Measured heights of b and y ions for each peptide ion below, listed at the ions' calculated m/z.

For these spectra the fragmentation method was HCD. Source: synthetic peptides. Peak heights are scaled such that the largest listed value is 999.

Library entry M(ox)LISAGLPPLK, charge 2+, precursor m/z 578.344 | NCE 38
147.113=50 [y1]
260.197=30 [y2]
261.127=170 [b2]
357.250=150 [y3]
374.211=140 [b3]
454.302=999 [y4]
567.386=10 [y5]
624.408=40 [y6]
695.445=40 [y7]
782.477=140 [y8]
895.561=60 [y9]

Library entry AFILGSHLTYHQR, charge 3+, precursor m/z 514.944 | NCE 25
219.113=270 [b2]
303.178=10 [y2]
332.197=110 [b3]
440.236=10 [y3]
445.281=20 [b4]
477.749=40 [y7 2+]
521.265=60 [y8 2+]
549.776=529 [y9 2+]
603.300=30 [y4]
606.318=849 [y10 2+]
662.860=999 [y11 2+]
704.347=50 [y5]
736.394=50 [y12 2+]
817.432=40 [y6]

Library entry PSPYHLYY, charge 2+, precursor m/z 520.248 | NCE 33
182.081=639 [y1]
185.092=879 [b2]
282.145=20 [b3]
291.637=839 [b5 2+]
345.145=490 [y2]
348.179=500 [b6 2+]
428.205=140 [y6 2+]
429.711=110 [b7 2+]
445.208=190 [b4]
458.229=50 [y3]
582.267=999 [b5]
595.287=360 [y4]
695.351=440 [b6]
758.351=90 [y5]
855.404=519 [y6]
858.414=80 [b7]
942.436=300 [y7]

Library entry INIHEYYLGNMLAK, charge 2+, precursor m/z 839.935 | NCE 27
147.113=180 [y1]
218.150=270 [y2]
228.134=430 [b2]
331.234=170 [y3]
341.218=70 [b3]
462.274=80 [y4]
478.277=330 [b4]
576.317=70 [y5]
607.320=450 [b5]
609.301=280 [b10 2+]
633.339=310 [y6]
669.829=999 [y11 2+]
674.821=190 [b11 2+]
726.371=430 [y12 2+]
731.363=50 [b12 2+]
746.423=260 [y7]
770.383=190 [b6]
783.393=350 [y13 2+]
909.486=390 [y8]
933.446=210 [b7]
1046.531=180 [b8]
1072.550=729 [y9]
1103.552=110 [b9]
1201.592=789 [y10]
1217.595=270 [b10]
1338.651=390 [y11]
1348.635=190 [b11]
1451.735=80 [y12]
1461.719=140 [b12]
1532.757=70 [b13]

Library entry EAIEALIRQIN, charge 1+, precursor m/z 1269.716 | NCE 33
201.087=100 [b2]
314.171=490 [b3]
443.214=240 [b4]
514.251=999 [b5]
627.335=709 [b6]
740.419=200 [b7]
827.510=589 [y7]
896.520=649 [b8]
1024.579=470 [b9]
1137.663=679 [b10]
1140.674=290 [y10]